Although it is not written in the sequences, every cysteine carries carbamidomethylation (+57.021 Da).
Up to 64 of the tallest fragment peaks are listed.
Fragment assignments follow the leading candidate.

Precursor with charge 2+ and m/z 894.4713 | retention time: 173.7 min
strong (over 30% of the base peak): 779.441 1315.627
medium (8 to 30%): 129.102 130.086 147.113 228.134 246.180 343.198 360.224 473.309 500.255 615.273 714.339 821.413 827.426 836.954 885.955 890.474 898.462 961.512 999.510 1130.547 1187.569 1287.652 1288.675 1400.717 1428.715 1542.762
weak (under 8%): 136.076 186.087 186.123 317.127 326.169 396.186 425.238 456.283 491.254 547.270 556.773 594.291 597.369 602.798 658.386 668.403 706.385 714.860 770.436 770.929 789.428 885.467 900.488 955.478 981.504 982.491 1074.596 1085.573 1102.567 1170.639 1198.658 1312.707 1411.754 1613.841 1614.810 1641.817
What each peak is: 129.102 = y1-H2O; 130.086 = y1-NH3; 147.113 = y1; 186.087 = int GQ; 228.134 = int LN; 246.180 = y2; 317.127 = int MGQ; 343.198 = y3-NH3; 360.224 = y3; 456.283 = y4-NH3; 473.309 = y4; 491.254 = b9-H2O 2+; 556.773 = b10-H2O 2+; 594.291 = b11 2+; 615.273 = b5; 658.386 = y6; 714.339 = b6; 714.860 = b13 2+; 770.436 = y14-H2O 2+; 770.929 = y14-NH3 2+; 779.441 = y14 2+; 789.428 = y7; 821.413 = b15 2+; 827.426 = b7; 836.954 = y15 2+; 885.467 = p-H2O 2+; 885.955 = p-NH3 2+; 890.474 = y8; 898.462 = b8; 961.512 = y9; 981.504 = b9-H2O; 982.491 = b9-NH3; 999.510 = b9; 1074.596 = y10; 1130.547 = b10; 1187.569 = b11; 1315.627 = b12; 1400.717 = a13; 1428.715 = b13; 1542.762 = b14; 1641.817 = b15
Candidates, best first:
#1 DDLRDVLATMGQLNVK, 99%
Modified residues: none
Elemental formula: C75H130N22O26S
Calculated monoisotopic mass: 1786.9247 Da
Precursor error: +1.9 ppm
Matched intensity: 82%
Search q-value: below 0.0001
Order not fixed by the main ion series: L3-D5

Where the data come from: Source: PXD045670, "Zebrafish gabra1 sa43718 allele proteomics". The sample was prepared from Danio rerio. Sample details: material: whole brain homogenate. The enzyme used for digestion was trypsin. What were the spectra measured on? Q Exactive.